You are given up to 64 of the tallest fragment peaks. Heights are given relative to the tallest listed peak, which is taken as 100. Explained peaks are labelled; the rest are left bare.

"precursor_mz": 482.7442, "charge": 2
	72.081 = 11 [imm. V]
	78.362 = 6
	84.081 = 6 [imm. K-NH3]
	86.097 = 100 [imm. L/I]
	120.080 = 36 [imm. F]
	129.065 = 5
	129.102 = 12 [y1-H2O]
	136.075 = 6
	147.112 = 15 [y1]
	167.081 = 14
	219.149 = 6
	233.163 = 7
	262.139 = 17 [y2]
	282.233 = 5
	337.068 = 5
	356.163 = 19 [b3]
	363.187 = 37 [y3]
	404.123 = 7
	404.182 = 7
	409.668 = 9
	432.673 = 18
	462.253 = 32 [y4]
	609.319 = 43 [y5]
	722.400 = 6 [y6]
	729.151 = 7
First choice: (-17.03)-QMIFVTDK
Match probability: 0.99
Not ruled out: none close
Mods: cyclisation to pyroglutamate on the N-terminus
Chemical formula: C44H69N9O13S
Monoisotopic mass: 963.4736 Da
Intensity explained: 77%
Backbone bonds with an ion: 6 of 7
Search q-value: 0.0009
Protein: Zymogen granule membrane protein 16 (Zg16, Q8K0C5)
Observed mass: 963.474 Da

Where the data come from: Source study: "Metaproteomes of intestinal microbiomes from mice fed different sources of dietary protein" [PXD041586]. Enzyme: trypsin. Mass spectrometer: Q Exactive HF. Fragmentation method: HCD.